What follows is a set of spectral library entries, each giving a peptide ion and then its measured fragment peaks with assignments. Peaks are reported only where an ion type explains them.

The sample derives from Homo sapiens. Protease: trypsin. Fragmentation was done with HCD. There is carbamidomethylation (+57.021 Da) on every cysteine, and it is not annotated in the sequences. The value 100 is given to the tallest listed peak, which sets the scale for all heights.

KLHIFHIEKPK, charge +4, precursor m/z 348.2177
<pre>
mz:110.073 ab:100 "Imm-H"
mz:120.083 ab:16 "Imm-F"
mz:129.104 ab:66 "y1-H2O"
mz:130.088 ab:7 "y1-NH3"
mz:147.115 ab:11 "y1"
mz:181.615 ab:9 "b3-NH3 2+"
mz:226.158 ab:35 "y2-H2O"
mz:244.169 ab:57 "y2"
mz:251.154 ab:36 "y6 3+"
mz:257.143 ab:11 "int FH-CO"
mz:285.139 ab:24 "int FH"
mz:307.702 ab:5 "y5 2+"
mz:343.962 ab:5 "precursor-NH3 4+"
mz:344.213 ab:6 "precursor-NH3 4+ 13C"
mz:354.257 ab:6 "y3-H2O"
mz:361.240 ab:5 "b3-H2O"
mz:362.224 ab:21 "b3-NH3"
mz:364.240 ab:8 "int LHI"
mz:372.267 ab:16 "y3"
mz:376.232 ab:16 "y6 2+"
mz:379.251 ab:5 "b3"
mz:380.220 ab:15 "b6-NH3 2+"
mz:388.738 ab:5 "b6 2+"
mz:398.224 ab:24 "int HIF"
mz:440.761 ab:6 "y7-H2O 2+"
mz:449.767 ab:12 "y7 2+"
mz:475.310 ab:11 "b4-NH3"
mz:483.301 ab:17 "y4-H2O"
mz:501.310 ab:31 "y4"
mz:506.310 ab:9 "y8 2+"
mz:508.296 ab:6 "int HIEK"
mz:511.308 ab:8 "int LHIF"
mz:527.267 ab:5 "int FHIE"
mz:535.288 ab:6 "int HIFH"
mz:596.386 ab:6 "y5-H2O"
mz:614.396 ab:26 "y5"
mz:622.380 ab:11 "b10 2+"
mz:751.457 ab:7 "y6"
mz:759.439 ab:9 "b6-NH3"
</pre>
Match confidence: 0.99

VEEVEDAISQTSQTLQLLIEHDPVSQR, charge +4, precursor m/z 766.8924
<pre>
mz:216.097 ab:26 "int SQ"
mz:229.118 ab:57 "b2"
mz:242.150 ab:17 "int LQ"
mz:243.133 ab:6 "int IE"
mz:259.093 ab:11 "int EE"
mz:316.112 ab:11 "int EDA"
mz:340.149 ab:6 "b3-H2O"
mz:344.145 ab:10 "int VED"
mz:358.161 ab:36 "b3"
mz:415.179 ab:14 "int VEDA"
mz:457.227 ab:6 "b4"
mz:540.775 ab:9 "y9 2+"
mz:586.332 ab:100 "y5"
mz:653.858 ab:11 "y11 2+"
mz:701.367 ab:8 "y6"
mz:709.381 ab:6 "y12-NH3 2+"
mz:717.884 ab:12 "y12 2+"
mz:772.330 ab:43 "b7"
mz:774.433 ab:17 "y13 2+"
mz:824.953 ab:28 "y14 2+"
mz:825.455 ab:33 "y14 2+ 13C"
mz:838.412 ab:23 "y7"
mz:880.474 ab:18 "y15-NH3 2+"
mz:885.422 ab:13 "b8"
mz:888.979 ab:21 "y15 2+"
mz:923.493 ab:14 "y16-H2O 2+"
mz:932.501 ab:45 "y16 2+"
mz:967.458 ab:33 "y8"
mz:974.521 ab:12 "y17-NH3 2+"
mz:983.016 ab:33 "y17 2+"
mz:1038.530 ab:10 "y18-NH3 2+"
mz:1047.045 ab:18 "y18 2+"
mz:1080.545 ab:32 "y9"
mz:1081.553 ab:38 "y19-H2O 2+"
mz:1090.562 ab:25 "y19 2+"
mz:1138.608 ab:5 "y20-NH3 2+"
mz:1193.635 ab:28 "y10"
mz:1306.705 ab:6 "y11"
mz:1434.759 ab:11 "y12"
</pre>
Match confidence: 0.99

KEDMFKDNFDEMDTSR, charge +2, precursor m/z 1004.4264
<pre>
mz:175.119 ab:33 "y1"
mz:240.135 ab:14 "b2-H2O"
mz:258.146 ab:12 "b2"
mz:262.148 ab:14 "y2"
mz:356.144 ab:11 "b3-NH3"
mz:363.197 ab:100 "y3"
mz:373.170 ab:45 "b3"
mz:478.225 ab:15 "y4"
mz:504.210 ab:15 "b4"
mz:609.259 ab:15 "y5"
mz:651.281 ab:34 "b5"
mz:679.295 ab:10 "y11 2+"
mz:738.307 ab:76 "y6"
mz:779.371 ab:39 "b6"
mz:853.339 ab:18 "y7"
mz:875.855 ab:37 "y14 2+"
mz:894.408 ab:28 "b7"
mz:940.380 ab:13 "y15 2+"
mz:995.422 ab:19 "precursor-H2O 2+"
mz:995.918 ab:82 "precursor-NH3 2+"
mz:1000.400 ab:15 "y8"
mz:1114.427 ab:65 "y9"
mz:1229.470 ab:99 "y10"
mz:1270.516 ab:31 "b10"
mz:1357.571 ab:61 "y11"
mz:1504.642 ab:19 "y12"
mz:1635.680 ab:19 "y13"
</pre>
Match confidence: 0.99

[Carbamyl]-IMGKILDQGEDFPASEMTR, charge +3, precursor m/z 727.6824
<pre>
mz:159.077 ab:6 "int AS"
mz:169.097 ab:5 "int PA"
mz:175.119 ab:9 "y1"
mz:187.071 ab:11 "int GE"
mz:201.123 ab:11 "int LD-CO"
mz:229.119 ab:6 "int LD"
mz:244.093 ab:7 "int DQ"
mz:245.076 ab:5 "int ED"
mz:302.099 ab:7 "int GED"
mz:387.185 ab:5 "y7-H2O 2+"
mz:396.188 ab:25 "y7 2+"
mz:430.156 ab:5 "int DQGE"
mz:469.723 ab:5 "y8 2+"
mz:473.256 ab:10 "b4"
mz:536.252 ab:4 "y4"
mz:569.310 ab:7 "b5-NH3"
mz:586.334 ab:5 "b5"
mz:623.279 ab:22 "y5"
mz:682.396 ab:5 "b6-NH3"
mz:694.318 ab:28 "y6"
mz:773.352 ab:5 "y7-H2O"
mz:791.370 ab:100 "y7"
mz:921.427 ab:5 "y8-NH3"
mz:938.435 ab:14 "y8"
mz:1035.475 ab:6 "y9-H2O"
mz:1036.484 ab:7 "y9-H2O 13C"
mz:1053.472 ab:12 "y9"
mz:1239.538 ab:7 "y11"
mz:1243.604 ab:7 "b11"
</pre>
Match confidence: 0.98